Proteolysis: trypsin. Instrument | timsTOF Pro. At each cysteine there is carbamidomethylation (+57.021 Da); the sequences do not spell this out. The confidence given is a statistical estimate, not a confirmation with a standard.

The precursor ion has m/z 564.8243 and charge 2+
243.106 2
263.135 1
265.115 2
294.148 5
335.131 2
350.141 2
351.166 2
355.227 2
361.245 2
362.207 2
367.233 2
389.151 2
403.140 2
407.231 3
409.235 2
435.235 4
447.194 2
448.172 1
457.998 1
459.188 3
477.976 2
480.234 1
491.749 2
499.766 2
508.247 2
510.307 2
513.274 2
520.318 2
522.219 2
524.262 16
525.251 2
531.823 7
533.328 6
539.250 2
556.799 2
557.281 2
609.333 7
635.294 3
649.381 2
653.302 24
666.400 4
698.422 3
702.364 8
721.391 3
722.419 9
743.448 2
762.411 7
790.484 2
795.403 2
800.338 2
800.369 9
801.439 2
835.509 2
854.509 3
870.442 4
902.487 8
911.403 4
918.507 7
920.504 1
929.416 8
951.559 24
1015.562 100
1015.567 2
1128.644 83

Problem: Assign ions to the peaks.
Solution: 294.15 y2 +M[+15.9949]K, 407.23 y3 +I, 520.32 y4 +L, 762.41 y6 +NQ, 918.51 y8 +GV, 1015.56 y9 +P, 367.23 b4, 609.33 b6 +NQ, 722.42 b7 +L, 835.51 b8 +I, 698.42 y6-64, 854.51 y8-64, 951.56 y9-64, 499.77 y9-17^2+, 1128.64 prec

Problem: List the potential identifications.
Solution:
- IPGVNQLIM[+15.9949]K - very high, 99%

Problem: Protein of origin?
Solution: Golgi SNAP receptor complex member 1 (GOS1, P38736), residues 187 to 196.